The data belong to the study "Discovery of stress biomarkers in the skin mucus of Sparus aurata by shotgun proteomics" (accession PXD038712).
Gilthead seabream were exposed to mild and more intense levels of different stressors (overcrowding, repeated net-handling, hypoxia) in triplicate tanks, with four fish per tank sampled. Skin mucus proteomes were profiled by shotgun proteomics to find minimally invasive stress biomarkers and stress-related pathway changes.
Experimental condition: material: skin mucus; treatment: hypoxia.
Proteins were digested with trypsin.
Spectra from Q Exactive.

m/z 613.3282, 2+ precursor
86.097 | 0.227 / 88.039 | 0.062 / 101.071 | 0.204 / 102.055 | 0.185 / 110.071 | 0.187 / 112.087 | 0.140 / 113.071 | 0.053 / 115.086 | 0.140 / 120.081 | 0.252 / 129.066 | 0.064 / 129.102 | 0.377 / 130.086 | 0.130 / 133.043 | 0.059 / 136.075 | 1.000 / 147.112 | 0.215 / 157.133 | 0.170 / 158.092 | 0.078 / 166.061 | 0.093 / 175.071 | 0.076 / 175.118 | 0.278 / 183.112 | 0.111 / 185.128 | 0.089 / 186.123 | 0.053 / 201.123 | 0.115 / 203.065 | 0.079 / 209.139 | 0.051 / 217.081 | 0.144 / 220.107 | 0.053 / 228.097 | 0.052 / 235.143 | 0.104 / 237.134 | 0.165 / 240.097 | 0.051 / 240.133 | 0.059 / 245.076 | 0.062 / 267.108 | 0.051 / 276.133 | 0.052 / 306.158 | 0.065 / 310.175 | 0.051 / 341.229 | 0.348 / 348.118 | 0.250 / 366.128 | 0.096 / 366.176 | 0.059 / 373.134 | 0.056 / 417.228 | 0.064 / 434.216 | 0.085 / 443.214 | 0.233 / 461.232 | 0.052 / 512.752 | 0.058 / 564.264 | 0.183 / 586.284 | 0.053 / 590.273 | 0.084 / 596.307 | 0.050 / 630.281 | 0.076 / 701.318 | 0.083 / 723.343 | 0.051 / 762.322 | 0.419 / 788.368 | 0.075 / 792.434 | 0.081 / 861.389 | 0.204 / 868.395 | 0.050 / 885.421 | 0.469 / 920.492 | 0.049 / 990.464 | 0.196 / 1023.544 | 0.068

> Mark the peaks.
y1 +R (175.118), y2 +M (306.158), y3 +Q (434.216), y6 +PQE (788.368), y7 +P (885.421), y7^2 (443.214), b2 +AL (185.128), b3 +R (341.229), b7 (792.434), b8 +Q (920.492), y1-NH3 (158.092), y7-NH3 (868.395), y8-NH3^2 (512.752), a2 (157.133), immonium L/I (86.097), immonium Q (101.071), immonium E (102.055), immonium R-NH3 (112.087)

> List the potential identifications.
ALRPPQEQMR - 99%

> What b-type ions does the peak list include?
b2, b3, b7 and b8.

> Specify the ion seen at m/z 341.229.
It is b3 at m/z 341.229: the first 3 residues (ALR), charge 1+.

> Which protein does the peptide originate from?
PYD and CARD domain containing (LOC115567534, A0A671Y314), residues 154 to 163.